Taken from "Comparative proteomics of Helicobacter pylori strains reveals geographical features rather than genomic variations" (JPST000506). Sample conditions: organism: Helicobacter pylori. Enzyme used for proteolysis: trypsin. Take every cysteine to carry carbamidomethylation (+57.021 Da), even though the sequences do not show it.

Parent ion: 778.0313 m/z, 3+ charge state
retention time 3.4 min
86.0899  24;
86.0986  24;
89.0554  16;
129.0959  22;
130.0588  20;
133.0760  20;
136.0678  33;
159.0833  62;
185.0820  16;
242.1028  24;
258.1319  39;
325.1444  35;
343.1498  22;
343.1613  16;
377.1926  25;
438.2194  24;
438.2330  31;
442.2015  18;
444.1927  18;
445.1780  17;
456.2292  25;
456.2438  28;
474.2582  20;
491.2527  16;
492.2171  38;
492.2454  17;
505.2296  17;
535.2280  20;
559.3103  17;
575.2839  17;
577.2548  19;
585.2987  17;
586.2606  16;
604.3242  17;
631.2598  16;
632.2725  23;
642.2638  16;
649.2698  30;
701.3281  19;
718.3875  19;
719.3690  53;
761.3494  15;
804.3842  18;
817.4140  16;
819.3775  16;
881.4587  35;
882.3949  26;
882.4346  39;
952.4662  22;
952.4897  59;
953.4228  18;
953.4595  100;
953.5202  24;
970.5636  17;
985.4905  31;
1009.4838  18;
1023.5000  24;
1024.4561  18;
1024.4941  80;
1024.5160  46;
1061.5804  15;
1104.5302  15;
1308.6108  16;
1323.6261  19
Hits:
- SATTLFGSGWNWAAYN[Deamidated]LDTQK	0.85
- other	0.15
PTMs: deamidation on N16; Molecular formula: C106H150N26O34; Calculated mass: 2331.0808 Da; Precursor error: -3.7 ppm; Cleavages seen: 7 of 20; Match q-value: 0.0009; Protein match: Superoxide dismutase [Fe] (sodB, P43312); Position in protein: 112-132; Taxon: Helicobacter pylori
Peak identities: y4 at 491.2527 | y5 at 604.3242 | y6 at 719.3690 | y7 at 882.4346 | y8 at 953.4595 | y9 at 1024.4941 | b5 at 474.2582 | b12 at 1308.6108 | y14-NH3^2 at 819.3775 | b4-H2O at 343.1613 | b5-H2O at 456.2438 | b9-H2O at 804.3842 | b11-H2O at 1104.5302 | immonium L/I at 86.0986